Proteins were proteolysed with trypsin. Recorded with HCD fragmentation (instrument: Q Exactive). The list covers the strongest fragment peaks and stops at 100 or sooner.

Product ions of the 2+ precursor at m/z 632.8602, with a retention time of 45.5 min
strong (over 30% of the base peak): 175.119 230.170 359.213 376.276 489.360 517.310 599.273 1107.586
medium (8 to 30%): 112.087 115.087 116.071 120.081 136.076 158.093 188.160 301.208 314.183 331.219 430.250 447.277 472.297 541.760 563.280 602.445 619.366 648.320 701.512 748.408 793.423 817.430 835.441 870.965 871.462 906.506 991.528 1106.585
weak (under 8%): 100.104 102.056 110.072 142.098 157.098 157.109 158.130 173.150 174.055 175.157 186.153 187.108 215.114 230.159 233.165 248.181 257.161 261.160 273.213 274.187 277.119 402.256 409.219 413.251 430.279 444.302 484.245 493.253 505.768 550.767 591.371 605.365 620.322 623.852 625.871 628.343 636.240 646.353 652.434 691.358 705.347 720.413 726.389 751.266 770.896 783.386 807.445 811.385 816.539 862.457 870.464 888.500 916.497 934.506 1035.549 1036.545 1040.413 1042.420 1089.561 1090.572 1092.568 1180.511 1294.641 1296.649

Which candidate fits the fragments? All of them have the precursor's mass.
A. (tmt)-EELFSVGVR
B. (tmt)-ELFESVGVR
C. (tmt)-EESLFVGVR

Answer B: (tmt)-ELFESVGVR. The number of matched b and y ions is 10 for A, 14 for B and 8 for C.

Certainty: confident
Fragment annotation:
| m/z | ion |
|---|---|
| 175.12 | y1 |
| 274.19 | y2 |
| 430.28 | y4 |
| 517.31 | y5 |
| 646.35 | y6 |
| 793.42 | y7 |
| 906.51 | y8 |
| 359.21 | b1 |
| 472.30 | b2 |
| 619.37 | b3 |
| 748.41 | b4 |
| 835.44 | b5 |
| 934.51 | b6 |
| 991.53 | b7 |
| 157.11 | y1-H2O |
| 158.09 | y1-NH3 |
| 257.16 | y2-NH3 |
| 314.18 | y3-NH3 |
| 413.25 | y4-NH3 |
| 628.34 | y6-H2O |
| 888.50 | y8-H2O |
| 817.43 | b5-H2O |
| 916.50 | b6-H2O |
| 331.22 | a1 |
| 444.30 | a2 |
| 591.37 | a3 |
| 720.41 | a4 |
| 807.45 | a5 |
| 623.85 | precursor-H2O^2 |
| 157.10 | int(VG) |
| 187.11 | int(SV) |
| 233.17 | int(LF-CO) |
| 261.16 | int(LF) |
| 277.12 | int(FE) |
| 102.06 | E immonium |
| 112.09 | R-NH3 immonium |
| 120.08 | F immonium |
| 230.17 | intact tag |